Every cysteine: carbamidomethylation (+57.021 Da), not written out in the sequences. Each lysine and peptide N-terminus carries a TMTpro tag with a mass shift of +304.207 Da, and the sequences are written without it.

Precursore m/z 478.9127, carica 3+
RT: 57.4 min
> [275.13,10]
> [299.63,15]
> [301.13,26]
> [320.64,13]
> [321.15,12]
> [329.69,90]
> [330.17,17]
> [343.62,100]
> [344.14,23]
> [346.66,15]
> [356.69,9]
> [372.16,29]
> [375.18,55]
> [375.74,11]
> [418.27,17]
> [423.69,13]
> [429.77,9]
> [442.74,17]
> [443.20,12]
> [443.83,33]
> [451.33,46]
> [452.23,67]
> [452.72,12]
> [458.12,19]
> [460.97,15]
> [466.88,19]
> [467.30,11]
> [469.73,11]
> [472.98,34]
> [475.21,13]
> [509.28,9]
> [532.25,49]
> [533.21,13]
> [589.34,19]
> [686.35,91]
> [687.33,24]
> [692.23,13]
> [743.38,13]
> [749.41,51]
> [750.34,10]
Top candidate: LNCGPGGGGWR
How sure: 99%
Formula: C55[13C]7H96N18[15N]2O17S | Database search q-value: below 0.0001 | Protein match: Secreted protein (KY5_0504c, A0A291Q1Q1) | Residues: 146-156 | Organism: Streptomyces formicae | Measured neutral mass: 1433.716 Da
Fragment matches: y4 at 475.21; y5 +G at 532.25; y6 +G at 589.34; y7 +P at 686.35; y7²⁺ at 343.62; y8 +G at 743.38; y8²⁺ at 372.16; b4 at 749.41; b5²⁺ +P at 423.69; b1 or y3 at 418.27; y9²⁺ or b6²⁺ at 452.23; y10²⁺ or b8²⁺ at 509.28; prec-H2O³⁺ at 472.98; y5 13C at 533.21; y7 13C at 687.33; b4 13C at 750.34

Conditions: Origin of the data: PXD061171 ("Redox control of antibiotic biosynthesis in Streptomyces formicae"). Taxonomy: Streptomyces formicae. Recorded for this sample: material: whole-cell biomass; medium: SFM agar; time: 5 days growth. The protease here was trypsin. Spectra from Orbitrap Eclipse, fragmentation method CID. MS2 resolution: low (0.5 m/z tolerance).